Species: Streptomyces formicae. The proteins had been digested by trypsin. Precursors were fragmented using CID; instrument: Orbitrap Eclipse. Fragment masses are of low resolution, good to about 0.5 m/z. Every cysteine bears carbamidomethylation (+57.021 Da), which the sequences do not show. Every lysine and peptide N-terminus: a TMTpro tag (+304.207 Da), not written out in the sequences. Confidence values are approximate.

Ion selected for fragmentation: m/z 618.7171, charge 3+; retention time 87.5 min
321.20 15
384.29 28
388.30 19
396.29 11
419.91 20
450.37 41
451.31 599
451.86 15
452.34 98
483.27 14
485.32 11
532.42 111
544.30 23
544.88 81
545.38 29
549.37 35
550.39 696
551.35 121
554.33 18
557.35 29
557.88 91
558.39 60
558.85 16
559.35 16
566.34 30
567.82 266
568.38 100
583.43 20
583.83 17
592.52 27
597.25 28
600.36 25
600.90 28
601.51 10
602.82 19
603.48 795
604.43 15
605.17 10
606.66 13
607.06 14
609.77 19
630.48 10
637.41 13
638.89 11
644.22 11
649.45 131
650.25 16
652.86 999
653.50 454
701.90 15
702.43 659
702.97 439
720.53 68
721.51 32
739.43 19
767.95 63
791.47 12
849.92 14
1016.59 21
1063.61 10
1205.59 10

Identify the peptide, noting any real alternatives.
FTVSPNLAAVVK (prob. 99%)

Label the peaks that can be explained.
451.31 -> y1+; 532.42 -> y2-H2O+ or b7++; 549.37 -> y8-H2O++; 550.39 -> y2+; 551.35 -> y2+ isotope; 558.39 -> y8++; 567.82 -> b8++; 603.48 -> b9++; 649.45 -> y3+; 652.86 -> b10++; 702.43 -> b11++ or y11++; 720.53 -> y4+; 1063.61 -> b7+

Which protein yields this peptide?
Enoyl-CoA hydratase / 3-hydroxyacyl-CoA dehydrogenase / 3-hydroxybutyryl-CoA epimerase (KY5_6197c, A0A291QIE8), residues 591 to 602.